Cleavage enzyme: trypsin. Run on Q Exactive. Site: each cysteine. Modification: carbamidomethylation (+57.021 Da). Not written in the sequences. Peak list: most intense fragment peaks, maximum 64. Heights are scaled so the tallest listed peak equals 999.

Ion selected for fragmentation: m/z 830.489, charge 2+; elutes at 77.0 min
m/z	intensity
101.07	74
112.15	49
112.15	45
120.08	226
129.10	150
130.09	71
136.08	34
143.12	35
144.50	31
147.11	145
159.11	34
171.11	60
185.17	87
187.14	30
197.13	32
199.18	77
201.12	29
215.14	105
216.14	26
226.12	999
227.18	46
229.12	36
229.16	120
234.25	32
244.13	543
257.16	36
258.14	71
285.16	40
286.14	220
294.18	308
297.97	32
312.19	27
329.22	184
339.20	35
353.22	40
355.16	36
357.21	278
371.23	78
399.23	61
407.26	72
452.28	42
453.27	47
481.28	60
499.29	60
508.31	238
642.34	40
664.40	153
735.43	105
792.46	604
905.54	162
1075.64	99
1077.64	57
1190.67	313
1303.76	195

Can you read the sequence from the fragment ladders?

For the precursor at m/z 830.489 in charge state 2+, the neutral mass is 1658.963 Da.

The y series is read from the C-terminus and starts from water plus a proton (19.018):
y1 147.11: +128.09 = K
y2 294.18: +147.07 = F
y3 407.26: +113.08 = L/I
y4 508.31: +101.05 = T
y 664.40: +156.09 = a gap consistent with R, or G + V
y 735.43: +71.03 = A
y 792.46: +57.03 = G
y 905.54: +113.08 = L/I
y 1075.64: +170.10 = a gap consistent with A + V, or G + L/I
y 1190.67: +115.03 = D
y 1303.76: +113.09 = L/I
What remains between the final y ion and the whole peptide (MH+)? 356.21 = residues left unassigned

In the b series, reading runs from the N-terminus and begins at a proton (1.007):
b 244.13: +243.12 = a gap consistent with D + K, or R + S
b 357.21: +113.08 = L/I
b 642.34: +285.13 = a gap consistent with E + R, or V + W

Across the two ladders, b 642.34 to the complement of y 1075.64: 57.00 = G
Across the two ladders, b 642.34 to the complement of y 905.54: 113.10 = L/I

Together the steps give [243.12]LLDGLLGA[156.09]TLFK, with each open stretch written as its mass. L is written for L/I.

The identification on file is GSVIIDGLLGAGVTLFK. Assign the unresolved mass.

Gap 243.12 -> GSV (243.122)
Gap 156.09 -> GV (156.090)
The peptide's calculated mass is 1658.961 Da.

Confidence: almost certain
Fragment ions: 226.12 (b3-H2O); 792.46 (y8); 244.13 (b3); 1190.67 (y12); 294.18 (y2); 357.21 (b4); 508.31 (y4); 120.08 (Imm-F); 286.14 (internal-IDG); 1303.76 (y13); 329.22 (a4); 905.54 (y9); 664.40 (y6); 129.10 (y1-H2O); 147.11 (y1); 735.43 (y7); 215.14 (internal-TL); 1075.64 (y11); 199.18 (internal-II-CO); 407.26 (y3); 258.14 (internal-GVT); 130.09 (y1-NH3); 171.11 (internal-GL); 453.27 (y9^2); 227.18 (internal-II); 452.28 (b5-H2O); 642.34 (b7); 285.16 (internal-GAGV); 229.12 (internal-ID); 143.12 (internal-GL-CO); 339.20 (b4-H2O); 197.13 (internal-TL-H2O); 187.14 (internal-TL-CO); 201.12 (internal-VT); 216.14 (a3)